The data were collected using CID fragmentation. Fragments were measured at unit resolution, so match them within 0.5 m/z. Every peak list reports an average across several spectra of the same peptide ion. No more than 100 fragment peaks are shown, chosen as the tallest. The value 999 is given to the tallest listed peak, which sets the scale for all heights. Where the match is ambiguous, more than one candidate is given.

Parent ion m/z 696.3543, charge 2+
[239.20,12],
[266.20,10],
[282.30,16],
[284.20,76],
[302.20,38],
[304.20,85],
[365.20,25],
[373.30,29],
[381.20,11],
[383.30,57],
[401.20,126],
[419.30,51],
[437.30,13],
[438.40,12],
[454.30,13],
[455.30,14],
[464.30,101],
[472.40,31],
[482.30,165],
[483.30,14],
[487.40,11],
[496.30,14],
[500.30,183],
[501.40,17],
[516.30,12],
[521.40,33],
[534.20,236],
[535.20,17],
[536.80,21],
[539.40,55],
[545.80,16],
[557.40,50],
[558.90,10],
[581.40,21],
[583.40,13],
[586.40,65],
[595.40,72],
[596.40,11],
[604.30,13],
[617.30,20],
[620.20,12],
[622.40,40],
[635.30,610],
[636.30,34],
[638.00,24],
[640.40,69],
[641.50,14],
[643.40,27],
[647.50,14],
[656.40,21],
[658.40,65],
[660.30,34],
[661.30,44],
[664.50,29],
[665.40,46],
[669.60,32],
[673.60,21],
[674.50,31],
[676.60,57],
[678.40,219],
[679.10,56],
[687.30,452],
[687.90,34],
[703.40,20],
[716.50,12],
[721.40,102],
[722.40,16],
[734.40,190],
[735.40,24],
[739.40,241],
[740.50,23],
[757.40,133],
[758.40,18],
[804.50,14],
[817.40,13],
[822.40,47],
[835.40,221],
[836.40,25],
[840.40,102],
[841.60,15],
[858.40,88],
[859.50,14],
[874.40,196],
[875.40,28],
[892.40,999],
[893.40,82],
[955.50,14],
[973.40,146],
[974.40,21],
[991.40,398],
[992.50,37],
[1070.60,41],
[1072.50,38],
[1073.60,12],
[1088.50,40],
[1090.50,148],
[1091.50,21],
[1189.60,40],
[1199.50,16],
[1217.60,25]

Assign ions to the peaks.
b3-H2O at 284.20, b3 at 302.20, y2 at 304.20, a4 at 373.30, b4-H2O at 383.30, b4 at 401.20, y3 at 419.30, b5-H2O at 482.30, b5-H2O M+1 at 483.30, b5 at 500.30, b5 M+1 at 501.40, y4 at 534.20, y4 M+1 at 535.20, b6-H2O at 539.40, b6 at 557.40, y11^2 at 595.40, y5-H2O at 617.30, y5 at 635.30, y5 M+1 at 636.30, b7-H2O at 640.40, b7-H2O M+1 at 641.50, b7 at 658.40, prec-H2O^2 at 687.30, y6 at 734.40, y6 M+1 at 735.40, b8-H2O at 739.40, b8-H2O M+1 at 740.50, b8 at 757.40, b8 M+1 at 758.40, y7 at 835.40, y7 M+1 at 836.40, b9-H2O at 840.40, b9-H2O M+1 at 841.60, b9 at 858.40, b9 M+1 at 859.50, y8-H2O at 874.40, y8 at 892.40, y8 M+1 at 893.40, y9-H2O or b10 at 973.40, y9 at 991.40, y9 M+1 at 992.50, b11-H2O at 1070.60, y10-H2O at 1072.50, y10-H2O M+1 at 1073.60, b11 at 1088.50, y10 at 1090.50, y10 M+1 at 1091.50, b12 at 1217.60

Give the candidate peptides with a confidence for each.
#1 TTVVVGTVTDDER - 99%